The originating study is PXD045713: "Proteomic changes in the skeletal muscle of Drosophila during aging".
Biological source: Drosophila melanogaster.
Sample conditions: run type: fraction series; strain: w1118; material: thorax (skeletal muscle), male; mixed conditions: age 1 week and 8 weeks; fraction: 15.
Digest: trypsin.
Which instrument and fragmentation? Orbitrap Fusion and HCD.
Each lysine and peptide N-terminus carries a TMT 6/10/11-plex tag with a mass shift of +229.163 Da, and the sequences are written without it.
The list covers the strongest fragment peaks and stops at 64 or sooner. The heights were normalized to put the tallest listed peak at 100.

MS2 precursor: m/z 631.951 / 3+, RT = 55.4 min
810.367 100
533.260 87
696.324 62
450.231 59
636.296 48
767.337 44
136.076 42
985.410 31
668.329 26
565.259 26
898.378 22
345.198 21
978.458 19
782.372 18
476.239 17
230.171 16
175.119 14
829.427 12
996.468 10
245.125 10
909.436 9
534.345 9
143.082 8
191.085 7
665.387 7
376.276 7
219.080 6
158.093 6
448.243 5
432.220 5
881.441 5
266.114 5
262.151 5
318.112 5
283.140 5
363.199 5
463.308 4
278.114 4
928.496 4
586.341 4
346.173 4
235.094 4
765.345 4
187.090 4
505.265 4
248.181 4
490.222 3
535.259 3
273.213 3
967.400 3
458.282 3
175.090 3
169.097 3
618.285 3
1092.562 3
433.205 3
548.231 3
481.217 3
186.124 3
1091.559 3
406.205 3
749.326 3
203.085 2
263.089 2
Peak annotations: 175.119: y1, 262.151: y2, 363.199: y3, 450.231: y4, 565.259: y5, 636.296: y6, 767.337: y7, 898.378: y8, 985.410: y9, 345.198: b1, 476.239: b2, 533.260: b3, 696.324: b4, 810.367: b5, 909.436: b6, 996.468: b7, 158.093: y1-NH3, 245.125: y2-NH3, 346.173: y3-NH3, 432.220: y4-H2O, 433.205: y4-NH3, 548.231: y5-NH3, 618.285: y6-H2O, 749.326: y7-H2O, 967.400: y9-H2O, 978.458: b7-H2O, 448.243: a2, 505.265: a3, 668.329: a4, 782.372: a5, 881.441: a6, 175.090: int MA-CO, 191.085: int SM-CO, 203.085: int MA, 219.080: int SM, 235.094: int MM-CO, 263.089: int MM, 278.114: int YN, 318.112: int MAD, 136.076: imm. Y, 230.171: whole tag
Possible peptides: {"DMGYNVSMMADSTSR": "99%"}
Mods: only the fixed ones
Theoretical neutral mass: 1892.8270 Da
Intensity explained: 88%
Backbone bonds with an ion: 14 of 14
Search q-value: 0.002
From protein: V-type proton ATPase catalytic subunit A isoform 2 (Vha68-2, Q27331)
Precursor neutral mass: 1892.831 Da
Order not fixed by the main ion series: none
Probable second peptide in the scan: DLQQDVYHMASK/3 at m/z 631.67, with 376.276: y1, 458.282: b2, 463.308: y2, 534.345: y3, 586.341: b3, 665.387: y4, 829.427: b5, 928.496: b6, 1091.559: b7